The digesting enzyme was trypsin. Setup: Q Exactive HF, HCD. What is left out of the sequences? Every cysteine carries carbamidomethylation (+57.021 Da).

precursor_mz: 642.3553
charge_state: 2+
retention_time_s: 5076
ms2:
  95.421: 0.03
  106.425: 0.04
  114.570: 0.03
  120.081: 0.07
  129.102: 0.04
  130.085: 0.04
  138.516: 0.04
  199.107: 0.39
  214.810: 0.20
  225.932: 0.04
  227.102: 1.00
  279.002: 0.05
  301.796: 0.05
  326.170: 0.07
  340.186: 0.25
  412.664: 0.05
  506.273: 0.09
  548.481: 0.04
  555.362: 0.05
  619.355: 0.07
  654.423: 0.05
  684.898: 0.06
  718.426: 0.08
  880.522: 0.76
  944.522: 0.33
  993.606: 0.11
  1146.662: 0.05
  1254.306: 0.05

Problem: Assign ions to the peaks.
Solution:
506.273 → y4
619.355 → y5
718.426 → y6
944.522 → y8
227.102 → b2
340.186 → b3
555.362 → y5-64
654.423 → y6-64
880.522 → y8-64
993.606 → y9-64
199.107 → a2
326.170 → internal PEV

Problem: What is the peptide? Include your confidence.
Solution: PELPEVLAM(+15.99)LR
P(correct): 0.99

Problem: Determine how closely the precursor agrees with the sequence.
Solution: Calculated m/z: 642.3550; error: +0.4 ppm.

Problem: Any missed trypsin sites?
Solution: It has none.